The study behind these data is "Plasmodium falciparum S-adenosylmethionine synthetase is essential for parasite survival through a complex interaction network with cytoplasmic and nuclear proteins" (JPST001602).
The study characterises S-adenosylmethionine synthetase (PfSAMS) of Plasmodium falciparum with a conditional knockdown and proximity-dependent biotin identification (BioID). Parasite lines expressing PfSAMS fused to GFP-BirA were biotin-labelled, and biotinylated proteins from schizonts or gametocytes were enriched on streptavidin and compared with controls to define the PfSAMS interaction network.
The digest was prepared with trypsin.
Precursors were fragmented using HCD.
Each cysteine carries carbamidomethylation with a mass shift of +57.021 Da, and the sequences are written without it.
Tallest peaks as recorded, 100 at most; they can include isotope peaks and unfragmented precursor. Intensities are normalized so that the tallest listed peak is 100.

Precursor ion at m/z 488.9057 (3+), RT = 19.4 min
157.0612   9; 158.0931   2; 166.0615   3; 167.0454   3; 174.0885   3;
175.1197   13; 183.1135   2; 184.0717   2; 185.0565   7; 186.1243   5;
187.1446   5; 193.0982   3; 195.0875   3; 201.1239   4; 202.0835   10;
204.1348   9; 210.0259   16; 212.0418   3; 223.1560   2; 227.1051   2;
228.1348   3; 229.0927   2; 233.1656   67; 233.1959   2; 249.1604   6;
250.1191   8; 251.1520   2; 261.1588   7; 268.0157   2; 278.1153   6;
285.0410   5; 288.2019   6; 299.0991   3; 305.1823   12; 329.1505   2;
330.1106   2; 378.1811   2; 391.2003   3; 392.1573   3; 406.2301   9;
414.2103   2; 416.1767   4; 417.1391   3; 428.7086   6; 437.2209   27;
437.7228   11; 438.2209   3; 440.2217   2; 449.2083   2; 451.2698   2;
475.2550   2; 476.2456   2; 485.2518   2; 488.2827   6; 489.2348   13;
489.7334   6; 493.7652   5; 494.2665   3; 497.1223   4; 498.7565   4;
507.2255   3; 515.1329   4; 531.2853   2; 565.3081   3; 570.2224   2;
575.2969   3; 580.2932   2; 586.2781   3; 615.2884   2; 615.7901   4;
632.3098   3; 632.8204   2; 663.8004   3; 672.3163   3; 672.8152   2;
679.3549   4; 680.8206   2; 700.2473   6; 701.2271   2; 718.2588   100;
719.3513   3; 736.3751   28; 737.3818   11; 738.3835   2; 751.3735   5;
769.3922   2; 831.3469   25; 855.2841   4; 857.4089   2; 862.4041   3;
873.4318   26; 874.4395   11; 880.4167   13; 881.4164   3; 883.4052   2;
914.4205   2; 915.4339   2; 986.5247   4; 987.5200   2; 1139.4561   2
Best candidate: SNNYIHGNNYIR
Chance of being right: 0.99
Other possibilities: n/a
Error: +3.2 ppm; Explained intensity: 31%; Backbone bonds with an ion: 10 of 11; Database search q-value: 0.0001; Observed mass: 1463.695 Da; Order taken from the database: S1-N2
Interpreted peaks:
y6	736.3751
y7++	437.2209
y7	873.4318
y1	175.1197
y6 M+1	737.3818
y7 M+1	874.4395
y7++ M+1	437.7228
b2	202.0835
b2-NH3	185.0565
y2	288.2019
y7-NH3++	428.7086
y8++	493.7652
y8	986.5247
y5	679.3549
y6-NH3	719.3513
b3-NH3	299.0991
y10++	632.3098
y8++ M+1	494.2665
internal NYI	391.2003
a2	174.0885
y4	565.3081
internal NNY	392.1573
y9++	575.2969
y7++ M+2	438.2209
y3	451.2698
y8 M+1	987.5200
y1-NH3	158.0931
y6 M+2	738.3835
b2-H2O	184.0717
y8-NH3++	485.2518
y11-NH3++	680.8206